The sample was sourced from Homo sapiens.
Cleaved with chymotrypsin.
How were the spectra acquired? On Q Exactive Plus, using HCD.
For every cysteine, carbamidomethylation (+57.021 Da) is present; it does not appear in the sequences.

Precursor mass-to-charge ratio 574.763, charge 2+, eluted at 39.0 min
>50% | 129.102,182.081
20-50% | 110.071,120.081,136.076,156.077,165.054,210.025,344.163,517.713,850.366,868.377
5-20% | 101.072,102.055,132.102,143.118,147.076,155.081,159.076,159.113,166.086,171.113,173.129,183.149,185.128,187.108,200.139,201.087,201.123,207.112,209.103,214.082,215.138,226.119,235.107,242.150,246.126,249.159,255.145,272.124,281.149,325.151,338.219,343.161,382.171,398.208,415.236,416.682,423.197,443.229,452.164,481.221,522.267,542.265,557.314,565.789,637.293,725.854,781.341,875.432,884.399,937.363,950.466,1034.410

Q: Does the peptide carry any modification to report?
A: No modification to report.

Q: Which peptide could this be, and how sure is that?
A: HAVDVDSGSVY
Reliability: 0.99

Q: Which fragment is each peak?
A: [(110.071, "imm(H)"), (136.076, "imm(Y)"), (182.081, "y1"), (209.103, "b2"), (281.149, "y2"), (382.171, "b8-H2O^2+"), (423.197, "b4"), (522.267, "b5"), (637.293, "b6"), (781.341, "b8"), (850.366, "b9-H2O"), (868.377, "b9")]